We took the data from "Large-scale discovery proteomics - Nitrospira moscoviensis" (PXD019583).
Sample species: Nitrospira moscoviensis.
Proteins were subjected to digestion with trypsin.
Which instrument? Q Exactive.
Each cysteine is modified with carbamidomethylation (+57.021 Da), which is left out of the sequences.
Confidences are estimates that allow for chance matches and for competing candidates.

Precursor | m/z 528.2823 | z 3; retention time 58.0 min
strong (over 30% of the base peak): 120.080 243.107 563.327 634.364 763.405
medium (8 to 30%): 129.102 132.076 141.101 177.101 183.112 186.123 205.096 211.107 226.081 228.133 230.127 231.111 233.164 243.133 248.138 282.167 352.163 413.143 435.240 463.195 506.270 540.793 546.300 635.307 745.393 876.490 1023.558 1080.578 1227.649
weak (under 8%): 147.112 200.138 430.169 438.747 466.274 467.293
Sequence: INQFGFIEAPYRK
Confidence in the match: near certain
Not ruled out: nothing close
Mods: none
Molecular formula: C75H111N19O19
Precursor error: -3.3 ppm
Matched intensity: 75%
Bond coverage: 10 of 12
Source protein: DNA-directed RNA polymerase subunit beta (rpoB, A0A0K2GAJ6)
Residues: 588-600
Protein's organism: Nitrospira moscoviensis
Residues the ladder does not order: I1-N2, Y11-R12
Fragment assignments:
- 147.112: y1
- 466.274: y3
- 563.327: y4
- 282.167: y4++
- 634.364: y5
- 763.405: y6
- 876.490: y7
- 438.747: y7++
- 1023.558: y8
- 1080.578: y9
- 540.793: y9++
- 1227.649: y10
- 228.133: b2
- 129.102: y1-H2O
- 546.300: y4-NH3
- 745.393: y6-H2O
- 211.107: b2-NH3
- 200.138: a2
- 177.101: internal FG-CO
- 205.096: internal FG
- 243.107: internal NQ
- 243.133: internal IE
- 352.163: internal FGF
- 120.080: imm. F